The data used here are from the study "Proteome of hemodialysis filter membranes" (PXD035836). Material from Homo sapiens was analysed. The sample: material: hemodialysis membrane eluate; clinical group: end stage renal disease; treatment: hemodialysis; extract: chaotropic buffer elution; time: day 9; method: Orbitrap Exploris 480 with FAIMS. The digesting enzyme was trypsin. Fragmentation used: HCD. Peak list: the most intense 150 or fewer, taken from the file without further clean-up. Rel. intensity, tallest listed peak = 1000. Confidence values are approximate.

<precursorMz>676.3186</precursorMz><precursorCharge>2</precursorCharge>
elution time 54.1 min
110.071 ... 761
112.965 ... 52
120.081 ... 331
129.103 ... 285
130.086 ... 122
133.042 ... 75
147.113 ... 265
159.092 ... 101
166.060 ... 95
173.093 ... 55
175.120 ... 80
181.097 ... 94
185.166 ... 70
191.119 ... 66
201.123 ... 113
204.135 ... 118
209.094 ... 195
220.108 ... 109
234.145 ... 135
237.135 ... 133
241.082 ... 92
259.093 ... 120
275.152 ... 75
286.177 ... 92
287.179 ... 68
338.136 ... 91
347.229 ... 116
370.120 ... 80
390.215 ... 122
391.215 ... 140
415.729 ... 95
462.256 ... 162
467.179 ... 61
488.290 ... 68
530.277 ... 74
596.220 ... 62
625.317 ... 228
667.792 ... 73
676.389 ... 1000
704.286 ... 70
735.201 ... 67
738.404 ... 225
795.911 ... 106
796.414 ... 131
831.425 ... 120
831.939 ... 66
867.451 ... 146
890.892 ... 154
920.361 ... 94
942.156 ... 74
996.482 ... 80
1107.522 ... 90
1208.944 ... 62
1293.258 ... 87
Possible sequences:
1. EPEEELYDLSK, 0.99
Modifications: none | Formula: C59H90N12O24 | Theoretical neutral mass: 1350.6191 Da | Share of listed intensity explained: 30% | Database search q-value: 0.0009
What each peak is: 129.103 y1-H2O | 147.113 y1 | 625.317 y5 | 738.404 y6 | 209.094 b2-H2O | 462.256 y4 | 867.451 y7 | 234.145 y2 | 130.086 y1-NH3 | 347.229 y3 | 338.136 b3-H2O | 1107.522 y9-H2O | 996.482 y8 | 596.220 b5-H2O | 467.179 b4-H2O